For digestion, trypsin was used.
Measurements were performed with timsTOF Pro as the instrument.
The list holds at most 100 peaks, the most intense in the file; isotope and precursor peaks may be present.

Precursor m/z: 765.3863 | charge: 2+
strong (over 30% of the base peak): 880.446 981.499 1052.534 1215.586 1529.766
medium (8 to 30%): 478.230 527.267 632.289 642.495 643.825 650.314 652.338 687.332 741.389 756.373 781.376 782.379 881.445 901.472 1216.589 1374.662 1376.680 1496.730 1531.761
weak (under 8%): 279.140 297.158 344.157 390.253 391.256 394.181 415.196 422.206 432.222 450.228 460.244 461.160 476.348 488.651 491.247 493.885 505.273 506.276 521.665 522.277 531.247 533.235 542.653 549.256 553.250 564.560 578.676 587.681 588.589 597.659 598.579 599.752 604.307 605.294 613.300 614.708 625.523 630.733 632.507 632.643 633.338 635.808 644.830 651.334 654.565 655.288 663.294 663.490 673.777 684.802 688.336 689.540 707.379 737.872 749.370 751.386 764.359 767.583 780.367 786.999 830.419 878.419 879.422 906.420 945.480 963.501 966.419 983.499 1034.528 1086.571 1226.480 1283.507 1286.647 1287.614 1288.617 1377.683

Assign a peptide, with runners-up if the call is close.
GVSAYATVEFDSRK
Probability correct: 0.99

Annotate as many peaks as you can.
- 1215.586: y10
- 1052.534: y9
- 880.446: y7
- 981.499: y8
- 687.332: y12++
- 781.376: y6
- 632.289: b7-H2O
- 881.445: y7 13C
- 756.373: precursor-H2O++
- 643.825: y11++
- 650.314: b7
- 652.338: y5
- 1216.589: y10 13C
- 782.379: y6 13C
- 478.230: b5
- 749.370: b8
- 390.253: y3
- 531.247: b6-H2O
- 963.501: y8-H2O
- 505.273: y4
- 878.419: b9
- 1034.528: y9-H2O
- 297.158: b4-H2O
- 432.222: y7-NH3++
- 1286.647: y11
- 506.276: y4 13C
- 549.256: b6
- 491.247: y8++
- 879.422: b9 13C

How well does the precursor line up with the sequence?
Computed m/z 765.3834, giving +3.8 ppm error.

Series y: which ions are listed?
y3, y4, y5, y6, y7, y8, y9, y10, y11 and y12.

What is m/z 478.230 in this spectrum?
Identity of m/z 478.230: b5 - the first 5 residues (GVSAY), charge 1+.

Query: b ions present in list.
b5, b6, b7, b8 and b9.